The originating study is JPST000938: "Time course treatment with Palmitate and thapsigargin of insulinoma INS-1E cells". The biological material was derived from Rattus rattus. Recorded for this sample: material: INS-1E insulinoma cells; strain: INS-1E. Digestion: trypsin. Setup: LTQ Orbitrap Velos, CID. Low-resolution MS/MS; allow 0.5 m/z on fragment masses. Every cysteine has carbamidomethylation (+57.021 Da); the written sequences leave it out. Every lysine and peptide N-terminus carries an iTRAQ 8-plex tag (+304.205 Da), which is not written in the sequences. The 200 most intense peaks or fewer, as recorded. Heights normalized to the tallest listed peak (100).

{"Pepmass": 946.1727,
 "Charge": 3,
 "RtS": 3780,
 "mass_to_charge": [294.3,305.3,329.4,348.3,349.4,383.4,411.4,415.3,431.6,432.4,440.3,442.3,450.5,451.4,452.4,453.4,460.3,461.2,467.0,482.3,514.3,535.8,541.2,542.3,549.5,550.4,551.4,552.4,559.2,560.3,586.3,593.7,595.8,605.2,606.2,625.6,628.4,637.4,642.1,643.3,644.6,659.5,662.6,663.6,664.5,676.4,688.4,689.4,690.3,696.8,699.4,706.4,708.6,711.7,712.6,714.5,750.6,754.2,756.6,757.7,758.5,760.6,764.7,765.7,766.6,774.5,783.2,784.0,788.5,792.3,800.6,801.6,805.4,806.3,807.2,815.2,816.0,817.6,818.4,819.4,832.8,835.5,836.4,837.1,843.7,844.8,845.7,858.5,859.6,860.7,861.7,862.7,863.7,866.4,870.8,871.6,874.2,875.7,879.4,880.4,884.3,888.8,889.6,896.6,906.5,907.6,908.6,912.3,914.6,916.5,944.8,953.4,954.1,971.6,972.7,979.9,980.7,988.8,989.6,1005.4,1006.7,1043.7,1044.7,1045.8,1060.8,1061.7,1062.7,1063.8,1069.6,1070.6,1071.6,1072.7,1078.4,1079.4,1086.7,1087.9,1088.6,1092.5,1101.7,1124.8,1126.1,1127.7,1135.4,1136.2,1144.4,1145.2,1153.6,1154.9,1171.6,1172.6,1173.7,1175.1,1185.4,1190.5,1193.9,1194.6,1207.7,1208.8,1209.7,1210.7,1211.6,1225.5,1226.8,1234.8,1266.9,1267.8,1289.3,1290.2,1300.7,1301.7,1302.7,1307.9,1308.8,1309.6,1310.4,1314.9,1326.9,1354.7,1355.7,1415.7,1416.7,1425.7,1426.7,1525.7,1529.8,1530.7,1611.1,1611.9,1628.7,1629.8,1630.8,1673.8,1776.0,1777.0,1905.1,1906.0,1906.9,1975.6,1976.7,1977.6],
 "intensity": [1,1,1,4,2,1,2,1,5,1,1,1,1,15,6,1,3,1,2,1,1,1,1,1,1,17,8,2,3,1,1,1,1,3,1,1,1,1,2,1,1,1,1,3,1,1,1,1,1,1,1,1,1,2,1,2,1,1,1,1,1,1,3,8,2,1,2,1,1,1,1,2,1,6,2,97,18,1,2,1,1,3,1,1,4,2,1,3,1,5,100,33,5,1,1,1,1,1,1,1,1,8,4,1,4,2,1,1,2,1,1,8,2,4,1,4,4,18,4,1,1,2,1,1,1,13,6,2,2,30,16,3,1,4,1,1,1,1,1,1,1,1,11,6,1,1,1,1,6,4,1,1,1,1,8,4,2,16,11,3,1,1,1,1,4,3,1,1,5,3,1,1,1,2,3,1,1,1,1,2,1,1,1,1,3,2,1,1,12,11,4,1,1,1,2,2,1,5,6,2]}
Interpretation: FVCM(ox)LVTEDNVFEAPTLVK
ID confidence: secure, 99%
Modified residues: oxidation on M4; Elemental formula: C114[13C]14H206N28[15N]2O37S2; Precursor error: -1.7 ppm; Precursor neutral mass: 2835.496 Da; Order not fixed by the main ion series: V2-M4, P15-T16
Identified fragments:
- 431.6: y5^2
- 451.4: y1
- 452.4: b1
- 453.4: b1+i
- 550.4: y2
- 663.6: y3
- 664.5: y3+i
- 711.7: y10^2
- 815.2: b11^2
- 843.7: y5-18
- 844.8: y5-18+i
- 858.5: b4
- 859.6: b4+i
- 861.7: y5
- 862.7: y5+i
- 888.8: b12^2
- 914.6: y6-18
- 953.4: b13^2
- 971.6: b5
- 972.7: b5+i
- 988.8: b14^2
- 1061.7: y7
- 1062.7: y7+i
- 1070.6: b6
- 1071.6: b6+i
- 1135.4: b17-18^2 or y17-17^2
- 1171.6: b7
- 1172.6: b7+i
- 1208.8: y8
- 1209.7: y8+i
- 1300.7: b8
- 1301.7: b8+i
- 1529.8: b10
- 1530.7: b10+i
- 1628.7: b11
- 1629.8: b11+i